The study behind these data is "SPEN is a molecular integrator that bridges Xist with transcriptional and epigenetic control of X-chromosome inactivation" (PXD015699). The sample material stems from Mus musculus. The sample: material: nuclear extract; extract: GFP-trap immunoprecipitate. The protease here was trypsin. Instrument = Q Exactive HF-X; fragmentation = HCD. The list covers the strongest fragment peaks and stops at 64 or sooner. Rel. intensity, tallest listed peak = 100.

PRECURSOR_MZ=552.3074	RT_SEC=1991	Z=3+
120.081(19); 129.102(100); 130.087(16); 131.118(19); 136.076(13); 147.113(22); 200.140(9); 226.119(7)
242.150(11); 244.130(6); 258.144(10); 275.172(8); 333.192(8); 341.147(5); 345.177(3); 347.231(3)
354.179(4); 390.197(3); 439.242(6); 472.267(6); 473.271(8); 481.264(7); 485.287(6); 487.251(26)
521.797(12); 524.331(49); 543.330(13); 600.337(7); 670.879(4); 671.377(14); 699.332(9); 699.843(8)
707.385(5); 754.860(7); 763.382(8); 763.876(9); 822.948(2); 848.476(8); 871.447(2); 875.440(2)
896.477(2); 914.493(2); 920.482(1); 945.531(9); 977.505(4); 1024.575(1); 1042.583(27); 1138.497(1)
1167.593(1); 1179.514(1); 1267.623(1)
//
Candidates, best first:
#1 LQGDAKPPPAHPLWK (firm)
Elemental formula: C78H119N21O19
Intensity explained: 45%
Bonds covered: 7 of 14
Neutral mass: 1653.900 Da
Peaks accounted for:
129.102 → y1-H2O
1042.583 → y9
147.113 → y1
130.087 → y1-NH3
543.330 → y4
521.797 → y9++
242.150 → b2
945.531 → y8
848.476 → y7
333.192 → y2
473.271 → y8++
707.385 → y13++
Probably co-isolated: DKTPLHQKYPSSEVLPDQK (4+), giving b2 244.130, y2 275.172, b3 345.177, y3 390.197, y4 487.251, y5 600.337